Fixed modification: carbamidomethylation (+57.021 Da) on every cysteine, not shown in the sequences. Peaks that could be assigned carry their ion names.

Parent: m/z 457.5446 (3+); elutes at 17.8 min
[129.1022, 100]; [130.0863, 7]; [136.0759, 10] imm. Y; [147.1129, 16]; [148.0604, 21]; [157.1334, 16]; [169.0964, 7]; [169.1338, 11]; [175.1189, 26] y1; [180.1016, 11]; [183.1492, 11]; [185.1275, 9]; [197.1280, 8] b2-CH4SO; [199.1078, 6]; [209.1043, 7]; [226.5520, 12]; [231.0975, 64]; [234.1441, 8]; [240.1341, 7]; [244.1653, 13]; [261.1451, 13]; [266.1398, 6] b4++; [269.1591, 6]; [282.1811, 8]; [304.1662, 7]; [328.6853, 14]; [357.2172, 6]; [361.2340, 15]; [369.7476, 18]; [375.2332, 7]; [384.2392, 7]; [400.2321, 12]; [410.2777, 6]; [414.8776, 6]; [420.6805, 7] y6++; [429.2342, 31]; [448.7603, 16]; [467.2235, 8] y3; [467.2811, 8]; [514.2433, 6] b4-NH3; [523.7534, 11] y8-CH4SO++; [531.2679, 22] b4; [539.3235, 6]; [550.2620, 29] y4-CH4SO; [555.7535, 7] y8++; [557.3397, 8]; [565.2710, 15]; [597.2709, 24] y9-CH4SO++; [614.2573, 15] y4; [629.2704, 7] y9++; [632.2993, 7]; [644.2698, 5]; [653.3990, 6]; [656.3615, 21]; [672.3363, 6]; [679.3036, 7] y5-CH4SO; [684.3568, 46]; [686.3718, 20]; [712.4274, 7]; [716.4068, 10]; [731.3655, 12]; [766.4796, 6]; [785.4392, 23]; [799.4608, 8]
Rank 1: LM[+15.9949]RNPEM[+15.9949]YER
Conf.: 0.90
Elemental formula: C56H91N17O19S2; Calculated mass: 1369.6119 Da; Matched intensity: 21%; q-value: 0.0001; Measured neutral mass: 1369.612 Da; Residues the ladder does not order: R3-N4, P5-E6, Y8-E9

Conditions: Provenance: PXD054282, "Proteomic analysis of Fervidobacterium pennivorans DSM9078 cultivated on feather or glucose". The sample originates from Fervidobacterium pennivorans DSM 9078. Proteolysis was carried out with trypsin. Source instrument: Orbitrap Exploris 480.